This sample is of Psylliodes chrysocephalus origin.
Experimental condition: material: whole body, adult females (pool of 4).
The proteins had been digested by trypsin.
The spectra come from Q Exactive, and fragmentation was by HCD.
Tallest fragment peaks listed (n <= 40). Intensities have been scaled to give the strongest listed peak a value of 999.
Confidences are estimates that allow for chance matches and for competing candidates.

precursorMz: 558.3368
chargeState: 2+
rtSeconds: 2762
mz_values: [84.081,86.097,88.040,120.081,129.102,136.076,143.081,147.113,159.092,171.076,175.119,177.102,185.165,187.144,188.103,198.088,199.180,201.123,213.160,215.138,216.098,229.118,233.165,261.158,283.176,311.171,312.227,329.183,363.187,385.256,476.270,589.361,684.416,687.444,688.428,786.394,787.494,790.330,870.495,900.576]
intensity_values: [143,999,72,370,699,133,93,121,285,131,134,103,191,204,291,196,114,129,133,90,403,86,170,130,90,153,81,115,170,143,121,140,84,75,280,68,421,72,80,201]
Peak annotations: y1 = 147.113; y3 = 363.187; y4 = 476.270; y5 = 589.361; y6 = 688.428; y7 = 787.494; y8 = 900.576; b2 = 216.098; b3 = 329.183; y1-18 = 129.102; b2-18 = 198.088; b3-18 = 311.171; a2 = 188.103; internal-IV-28 = 185.165; internal-TI-28 = 187.144; internal-LS = 201.123; internal-IV = 213.160; internal-TI = 215.138; internal-IVV = 312.227; imm. K-17 = 84.081; imm. L/I = 86.097
Proposed sequence: NTIVVLLSEK
Chance of being right: 99%
PTMs: none
Formula: C50H90N12O16
Calculated mass: 1114.6598 Da
Matched intensity: 68%
Backbone bonds with an ion: 7 of 9
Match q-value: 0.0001
Species: Psylliodes chrysocephalus
Order taken from the database: N1-T2, S8-E9